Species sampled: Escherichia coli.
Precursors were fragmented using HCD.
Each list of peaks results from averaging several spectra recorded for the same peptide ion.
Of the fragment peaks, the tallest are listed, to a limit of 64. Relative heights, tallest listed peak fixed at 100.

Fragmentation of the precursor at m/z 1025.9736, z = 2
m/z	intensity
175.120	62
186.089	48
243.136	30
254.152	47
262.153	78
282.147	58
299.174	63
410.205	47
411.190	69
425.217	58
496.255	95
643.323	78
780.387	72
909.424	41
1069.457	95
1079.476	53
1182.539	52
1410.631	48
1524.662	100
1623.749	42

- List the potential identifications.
  QGIEVNNNLC[+57.0215]EHFAYSR - 99%

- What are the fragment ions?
  y12 (1524.662) | y4 (496.255) | y8 (1069.457) | y5 (643.323) | y2 (262.153) | y6 (780.387) | b4-NH3 (411.190) | b3 (299.174) | y1 (175.120) | y3 (425.217) | b3-NH3 (282.147) | y9 (1182.539) | b2 (186.089) | y11 (1410.631) | b4-H2O (410.205) | y13 (1623.749) | y7 (909.424) | int(IE) (243.136)